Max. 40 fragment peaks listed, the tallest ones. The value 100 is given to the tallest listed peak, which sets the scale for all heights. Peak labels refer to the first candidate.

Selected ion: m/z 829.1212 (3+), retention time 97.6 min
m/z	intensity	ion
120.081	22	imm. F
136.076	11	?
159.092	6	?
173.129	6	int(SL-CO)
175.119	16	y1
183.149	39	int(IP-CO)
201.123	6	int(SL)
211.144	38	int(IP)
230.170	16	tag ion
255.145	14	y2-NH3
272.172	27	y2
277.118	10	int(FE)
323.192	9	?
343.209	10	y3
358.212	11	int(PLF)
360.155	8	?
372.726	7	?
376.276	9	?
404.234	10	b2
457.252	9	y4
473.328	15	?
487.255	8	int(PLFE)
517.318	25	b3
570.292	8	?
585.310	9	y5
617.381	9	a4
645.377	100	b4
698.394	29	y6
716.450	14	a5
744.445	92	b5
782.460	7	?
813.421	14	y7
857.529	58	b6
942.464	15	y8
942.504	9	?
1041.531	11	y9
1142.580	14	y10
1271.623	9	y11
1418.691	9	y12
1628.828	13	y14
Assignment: (tmt)-SSLQVIPLFETVEDLQNAPR
Estimated probability: 99%
Could also be: none found
Mods: a TMT 6/10/11-plex tag on the N-terminus
Formula: C108[13C]4H182N27[15N]O35
Monoisotopic mass: 2484.3427 Da
Bond coverage: 17 of 19
Observed mass: 2484.342 Da
Residues the ladder does not order: S1-S2, P7-L8

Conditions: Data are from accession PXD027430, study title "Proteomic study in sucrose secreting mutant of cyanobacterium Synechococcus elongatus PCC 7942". The specimen is from Synechococcus elongatus PCC 7942 = FACHB-805. Conditions of this sample: strain: PCC 7942. The protein sample was treated with trypsin for digestion. The instrument used was Q Exactive HF.